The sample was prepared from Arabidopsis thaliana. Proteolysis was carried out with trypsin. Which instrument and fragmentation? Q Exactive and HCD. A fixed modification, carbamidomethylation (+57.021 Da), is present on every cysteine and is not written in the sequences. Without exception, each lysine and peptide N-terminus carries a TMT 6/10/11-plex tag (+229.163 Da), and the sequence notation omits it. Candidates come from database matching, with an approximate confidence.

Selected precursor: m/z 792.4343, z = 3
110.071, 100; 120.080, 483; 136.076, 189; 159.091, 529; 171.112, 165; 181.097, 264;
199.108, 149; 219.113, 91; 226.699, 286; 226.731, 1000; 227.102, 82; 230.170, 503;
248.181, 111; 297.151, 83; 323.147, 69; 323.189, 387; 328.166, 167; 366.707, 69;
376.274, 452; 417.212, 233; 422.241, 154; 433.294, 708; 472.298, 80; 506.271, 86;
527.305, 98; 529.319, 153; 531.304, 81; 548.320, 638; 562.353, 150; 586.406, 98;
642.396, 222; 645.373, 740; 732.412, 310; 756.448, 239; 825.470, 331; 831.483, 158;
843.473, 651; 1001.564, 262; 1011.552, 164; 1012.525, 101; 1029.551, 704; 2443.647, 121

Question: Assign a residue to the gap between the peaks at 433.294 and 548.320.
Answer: A residue mass of 115.027, that of asparagine (N) with deamidation, matches the observed gap of 115.026.

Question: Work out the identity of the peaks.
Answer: 376.27 (y1); 433.29 (y2); 548.32 (y3); 645.37 (y4); 323.19 (y4(2+)); 732.41 (y5); 366.71 (y5(2+)); 831.48 (y6); 1001.56 (y8); 472.30 (b2); 529.32 (b3); 642.40 (b4); 756.45 (b5); 843.47 (b6); 1029.55 (b7); 531.30 (y3-NH3); 825.47 (b6-H2O); 1011.55 (b7-H2O); 1012.53 (b7-NH3); 171.11 (internal LG); 181.10 (internal PT-H2O); 199.11 (internal PT); 219.11 (internal FA); 417.21 (internal PTFA); 120.08 (imm. F); 159.09 (imm. W); 230.17 (intact tag)

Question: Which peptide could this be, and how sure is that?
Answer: {"ELGINSWPTFAVVSPN[+0.9840]GK": "99%"}

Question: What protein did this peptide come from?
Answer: Protein SUPPRESSOR OF QUENCHING 1, chloroplastic (SOQ1, Q8VZ10), residues 496 to 513 (other genes whose proteins hold it: 4).

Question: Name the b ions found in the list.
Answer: b2, b3, b4, b5, b6 and b7.

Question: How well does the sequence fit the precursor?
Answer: Compared with the calculated m/z (792.4386), the error amounts to -5.4 ppm.

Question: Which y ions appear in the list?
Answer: y1, y2, y3, y4, y5, y6 and y8.